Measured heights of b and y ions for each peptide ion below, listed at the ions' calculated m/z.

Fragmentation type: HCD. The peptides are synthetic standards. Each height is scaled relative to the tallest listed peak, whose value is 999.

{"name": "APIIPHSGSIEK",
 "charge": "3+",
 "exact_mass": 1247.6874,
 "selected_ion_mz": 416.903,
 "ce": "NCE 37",
 "ms2": {"620.325": [999, "y_6+"], "379.196": [669, "y_7++"], "427.722": [599, "y_8++"], "854.437": [599, "y_8+"], "147.113": [490, "y_1+"], "757.384": [380, "y_7+"], "533.293": [340, "y_5+"], "276.155": [310, "y_2+"], "169.097": [240, "b_2+"], "389.239": [80, "y_3+"], "476.271": [80, "y_4+"], "282.181": [40, "b_3+"], "484.264": [40, "y_9++"], "967.521": [30, "y_9+"], "387.219": [10, "b_8++"], "395.265": [10, "b_4+"]}}

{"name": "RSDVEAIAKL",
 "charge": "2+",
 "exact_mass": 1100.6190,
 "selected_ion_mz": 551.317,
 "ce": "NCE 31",
 "ms2": {"842.437": [999, "b_8+"], "771.400": [739, "b_7+"], "658.315": [539, "b_6+"], "260.197": [300, "y_2+"], "587.278": [140, "b_5+"], "331.234": [120, "y_3+"], "359.167": [70, "b_3+"], "132.102": [50, "y_1+"], "329.661": [40, "b_6++"], "970.532": [30, "b_9+"], "386.203": [20, "b_7++"], "458.236": [20, "b_4+"], "515.355": [10, "y_5+"]}}

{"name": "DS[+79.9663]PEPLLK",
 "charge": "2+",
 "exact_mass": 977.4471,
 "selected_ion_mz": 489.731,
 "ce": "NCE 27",
 "ms2": {"470.334": [999, "y_4+"], "696.429": [699, "y_6+"], "147.113": [609, "y_1+"], "348.718": [440, "y_6++"], "599.376": [420, "y_5+"], "283.033": [320, "b_2+"], "260.197": [310, "y_2+"], "373.281": [40, "y_3+"], "509.128": [30, "b_4+"]}}